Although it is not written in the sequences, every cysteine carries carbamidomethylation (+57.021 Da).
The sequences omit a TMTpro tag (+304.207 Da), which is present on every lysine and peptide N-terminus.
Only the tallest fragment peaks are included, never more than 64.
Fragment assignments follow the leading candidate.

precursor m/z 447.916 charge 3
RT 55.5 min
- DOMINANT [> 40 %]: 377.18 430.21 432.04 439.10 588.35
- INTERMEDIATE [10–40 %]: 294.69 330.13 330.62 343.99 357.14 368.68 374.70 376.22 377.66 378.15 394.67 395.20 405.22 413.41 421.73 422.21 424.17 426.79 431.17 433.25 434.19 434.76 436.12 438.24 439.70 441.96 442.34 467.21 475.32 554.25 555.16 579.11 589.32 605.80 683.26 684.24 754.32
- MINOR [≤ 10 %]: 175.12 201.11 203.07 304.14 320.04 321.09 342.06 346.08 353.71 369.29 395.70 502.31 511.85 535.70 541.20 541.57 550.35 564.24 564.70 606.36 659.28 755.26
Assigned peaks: 175.12 y1, 304.14 y2, 330.13 b4^2, 342.06 y5^2, 376.22 b1, 377.66 y6^2, 394.67 b5^2, 434.19 y7^2, 438.24 b6^2, 441.96 precursor-H2O^3, 467.21 y3, 475.32 b2, 554.25 y4, 555.16 y4 M+1, 588.35 b3, 589.32 b3 M+1, 683.26 y5, 684.24 y5 M+1, 754.32 y6
Possible identities:
- AVIAESYER - confident, 99%
PTMs: only the fixed ones | Elemental formula: C53[13C]7H97N13[15N]2O19 | Calculated monoisotopic mass: 1340.7261 Da | Matched intensity: 31% | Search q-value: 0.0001 | Precursor neutral mass: 1340.726 Da | Order taken from the database: none

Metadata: The specimen is from Streptomyces formicae. Sample conditions: material: whole-cell biomass; medium: SFM agar; time: 5 days growth. Cleavage enzyme: trypsin. The instrument in this experiment was Orbitrap Eclipse; ions were fragmented by CID. Fragment m/z values are accurate only to about 0.5.